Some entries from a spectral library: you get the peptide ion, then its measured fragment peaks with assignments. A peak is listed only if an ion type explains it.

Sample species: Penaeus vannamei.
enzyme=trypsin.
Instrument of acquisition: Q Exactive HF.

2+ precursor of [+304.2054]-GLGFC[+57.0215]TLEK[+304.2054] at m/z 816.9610
305.2057[853] = whole tag
362.2272[823] = b1
447.3172[312] = a2
451.3117[1000] = y1
475.3107[461] = b2
532.3375[374] = b3
562.3453[75] = y2-H2O
580.3528[191] = y2
651.4033[186] = a4
679.3987[339] = b4
693.4282[125] = y3
794.4775[130] = y4
839.4334[162] = b5
922.4786[108] = b6-H2O
940.4717[228] = b6
954.5048[96] = y5
1053.5587[169] = b7
1158.6062[104] = y7
1182.5985[240] = b8
Reliability: 0.99

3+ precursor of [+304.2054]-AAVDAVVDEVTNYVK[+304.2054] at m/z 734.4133
102.0554[127] = imm E
136.0759[140] = imm Y
183.1133[52] = internal-VT-H2O
187.1081[38] = internal-VD-CO
198.0876[36] = internal-TN-H2O
201.1234[92] = internal-VT
215.1026[182] = internal-VD
216.0974[127] = internal-TN
217.0821[51] = internal-DE-CO
245.0771[331] = internal-DE
250.1190[61] = internal-NY-CO
278.1138[46] = internal-NY
286.1386[61] = internal-AVD
305.2099[174] = whole tag
314.1709[50] = internal-VVD
344.1460[218] = internal-VDE
376.2483[208] = b1
379.1608[60] = internal-TNY
447.2859[235] = b2
451.3168[1000] = y1
546.3553[217] = b3
550.3859[664] = y2
661.3826[433] = b4
704.4208[36] = a5
713.4518[240] = y3
732.4194[856] = b5
803.4965[46] = a6
810.4706[33] = y4-NH3
827.4951[209] = y4
831.4889[958] = b6
911.5173[75] = y5-NH3
928.5425[270] = y5
930.5547[344] = b7
1027.6022[42] = y6
1045.5839[260] = b8
1174.6320[255] = b9
1271.6659[37] = y8
1273.6869[63] = b10
Reliability: 0.99

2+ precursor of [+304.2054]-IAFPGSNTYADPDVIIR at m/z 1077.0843
136.0757[34] = imm Y
158.0920[19] = y1-NH3
175.1189[197] = y1
185.0908[15] = internal-DP-CO
213.0859[22] = internal-DP
271.1764[23] = y2-NH3
288.2022[21] = y2
305.2090[209] = whole tag
312.1551[51] = internal-PDV
356.1544[14] = internal-PGSN
390.2990[115] = a1
401.2871[35] = y3
418.2936[561] = b1
425.2404[35] = internal-PDVI
461.3367[52] = a2
489.3310[454] = b2
500.3545[325] = y4
608.4048[156] = a3
636.4004[271] = b3
695.4096[25] = y6-NH3
712.4352[1000] = y6
759.3799[16] = y14²⁺
898.4911[21] = y8
1061.5585[25] = y9
1276.6422[13] = y11
1420.6998[19] = y13
1441.7281[52] = b11
1517.7614[160] = y14
1664.8273[41] = y15
1735.8596[68] = y16
Reliability: 0.99